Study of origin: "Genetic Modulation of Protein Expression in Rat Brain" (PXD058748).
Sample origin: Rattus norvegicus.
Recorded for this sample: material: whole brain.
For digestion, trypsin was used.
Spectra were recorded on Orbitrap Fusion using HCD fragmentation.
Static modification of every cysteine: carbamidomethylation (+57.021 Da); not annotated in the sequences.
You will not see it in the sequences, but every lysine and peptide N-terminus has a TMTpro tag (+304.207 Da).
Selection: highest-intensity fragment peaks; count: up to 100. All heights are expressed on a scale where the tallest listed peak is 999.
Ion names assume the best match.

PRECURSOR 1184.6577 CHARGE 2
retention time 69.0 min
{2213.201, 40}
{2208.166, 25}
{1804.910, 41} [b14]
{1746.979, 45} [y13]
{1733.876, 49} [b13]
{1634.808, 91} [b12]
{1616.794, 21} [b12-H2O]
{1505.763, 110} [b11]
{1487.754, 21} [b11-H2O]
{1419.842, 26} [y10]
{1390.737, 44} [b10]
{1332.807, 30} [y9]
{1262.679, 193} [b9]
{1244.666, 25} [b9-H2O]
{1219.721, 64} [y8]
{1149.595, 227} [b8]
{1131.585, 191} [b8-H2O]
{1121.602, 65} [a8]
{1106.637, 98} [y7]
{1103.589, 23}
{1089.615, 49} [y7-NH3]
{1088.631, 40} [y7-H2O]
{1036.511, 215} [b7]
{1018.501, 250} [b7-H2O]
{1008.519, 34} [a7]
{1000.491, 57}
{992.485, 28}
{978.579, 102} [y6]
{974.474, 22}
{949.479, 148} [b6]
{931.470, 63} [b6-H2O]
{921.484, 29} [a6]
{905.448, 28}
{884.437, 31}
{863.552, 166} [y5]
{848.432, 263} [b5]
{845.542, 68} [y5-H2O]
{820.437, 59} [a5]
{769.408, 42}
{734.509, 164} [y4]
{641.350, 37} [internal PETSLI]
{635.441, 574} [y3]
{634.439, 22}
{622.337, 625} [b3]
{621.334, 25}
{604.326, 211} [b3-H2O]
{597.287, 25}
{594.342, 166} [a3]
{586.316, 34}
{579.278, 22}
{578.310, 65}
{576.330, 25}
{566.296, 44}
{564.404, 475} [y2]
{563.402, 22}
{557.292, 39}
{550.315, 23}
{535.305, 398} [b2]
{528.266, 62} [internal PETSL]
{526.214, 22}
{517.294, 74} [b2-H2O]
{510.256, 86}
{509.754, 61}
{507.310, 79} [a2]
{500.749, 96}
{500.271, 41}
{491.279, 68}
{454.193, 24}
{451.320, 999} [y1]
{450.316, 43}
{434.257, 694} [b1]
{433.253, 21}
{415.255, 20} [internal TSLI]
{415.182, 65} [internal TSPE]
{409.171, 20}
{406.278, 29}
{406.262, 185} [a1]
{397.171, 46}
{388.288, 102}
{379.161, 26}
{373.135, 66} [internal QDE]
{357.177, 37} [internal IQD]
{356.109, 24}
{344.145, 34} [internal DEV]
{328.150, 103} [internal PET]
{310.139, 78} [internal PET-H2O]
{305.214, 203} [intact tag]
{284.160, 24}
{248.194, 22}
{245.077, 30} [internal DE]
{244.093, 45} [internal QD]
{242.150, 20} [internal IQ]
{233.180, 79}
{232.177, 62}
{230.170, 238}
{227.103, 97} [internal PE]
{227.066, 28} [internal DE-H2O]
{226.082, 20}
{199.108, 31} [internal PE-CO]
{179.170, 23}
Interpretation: ETSPETSLIQDEVALK
Confidence: almost certain
Close rivals: nothing close
Elemental formula: C91[13C]14H176N20[15N]4O36
Share of listed intensity explained: 82%
Backbone bonds with an ion: 14 of 15
Source protein: Microtubule-associated protein 2 (Map2, P15146)
Species: Rattus norvegicus
Order taken from the database: P4-E5